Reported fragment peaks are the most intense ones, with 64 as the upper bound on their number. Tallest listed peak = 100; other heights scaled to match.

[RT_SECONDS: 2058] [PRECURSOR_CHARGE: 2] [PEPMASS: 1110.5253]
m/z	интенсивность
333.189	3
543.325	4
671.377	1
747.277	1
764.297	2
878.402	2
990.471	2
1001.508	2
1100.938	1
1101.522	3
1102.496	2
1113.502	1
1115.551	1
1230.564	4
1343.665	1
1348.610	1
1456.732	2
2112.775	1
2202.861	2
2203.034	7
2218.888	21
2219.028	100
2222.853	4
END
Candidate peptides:
- FDGNAC(+57.02)VLLN(+0.98)NNSEQPIGTR: 0.80
- FDGNAC(+57.02)VLLNN(+0.98)NSEQPIGTR: 0.05
From protein: Large ribosomal subunit protein uL14 (rplN, P0ADY5) | Organism: Escherichia coli
Fragment annotation (first sequence):
333.19  y3
543.33  y5
671.38  y6
1001.51  y9
1115.55  y10
1230.56  y11
1343.67  y12
1456.73  y13
764.30  b7
990.47  b9
747.28  b7-NH3
1101.52  parent-H2O^2

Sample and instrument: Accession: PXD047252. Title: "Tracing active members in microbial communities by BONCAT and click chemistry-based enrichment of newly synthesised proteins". Organisms in this study: Saccharomyces cerevisiae and Escherichia coli str. K-12 substr. W3110. Experimental condition: extract: newly synthesised protein eluate (amino acid-blocked streptavidin beads). Enzyme used for proteolysis: trypsin. Instrument = Bruker Daltonics timsTOF series.